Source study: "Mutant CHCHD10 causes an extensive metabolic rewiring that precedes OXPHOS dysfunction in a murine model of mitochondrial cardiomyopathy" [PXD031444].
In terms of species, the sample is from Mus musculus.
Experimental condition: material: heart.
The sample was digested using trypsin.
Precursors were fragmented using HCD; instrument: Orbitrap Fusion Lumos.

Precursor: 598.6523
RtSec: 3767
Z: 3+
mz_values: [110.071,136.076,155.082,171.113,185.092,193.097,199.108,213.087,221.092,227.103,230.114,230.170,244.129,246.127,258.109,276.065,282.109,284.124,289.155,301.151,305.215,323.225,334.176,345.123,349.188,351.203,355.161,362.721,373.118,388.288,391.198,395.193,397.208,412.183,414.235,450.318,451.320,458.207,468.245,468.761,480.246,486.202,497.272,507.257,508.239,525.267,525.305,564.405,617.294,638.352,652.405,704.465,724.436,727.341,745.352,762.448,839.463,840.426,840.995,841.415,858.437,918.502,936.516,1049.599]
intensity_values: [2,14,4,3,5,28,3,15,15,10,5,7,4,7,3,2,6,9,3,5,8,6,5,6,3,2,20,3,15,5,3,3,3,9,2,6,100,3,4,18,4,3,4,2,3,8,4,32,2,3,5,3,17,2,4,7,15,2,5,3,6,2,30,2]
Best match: GYLGPEQLPDC(cam)LK(tmtpro)
Match probability: 0.99
Modifications: carbamidomethylation on C11 and a TMTpro tag on K13; Monoisotopic mass: 1792.9354 Da; Explained intensity: 79%; Bonds covered: 10 of 12; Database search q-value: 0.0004; From protein: Malate dehydrogenase, mitochondrial (Mdh2, P08249); Organism: Mus musculus; Order taken from the database: G1-Y2, P5-E6
Peak labels:
136.08 → Y immonium
155.08 → internal GP
171.11 → internal LG
185.09 → internal PD-CO
193.10 → a2
199.11 → internal PE-CO
213.09 → internal PD
221.09 → b2
227.10 → internal PE
230.11 → internal EQ-CO
258.11 → internal EQ
276.07 → internal DC(cam)
284.12 → internal GPE
305.22 → tag ion
334.18 → b3
355.16 → internal PEQ
362.72 → y3++
373.12 → internal PDC(cam)
391.20 → b4
397.21 → internal LGPE
412.18 → internal GPEQ
451.32 → y1
468.25 → internal PEQL
468.76 → y5++
486.20 → internal LPDC(cam)
525.31 → y6++
564.41 → y2
617.29 → b6
724.44 → y3
727.34 → b7-H2O
745.35 → b7
839.46 → y4
840.43 → b8-H2O
841.42 → b8-NH3
858.44 → b8
918.50 → y5-H2O
936.52 → y5
1049.60 → y6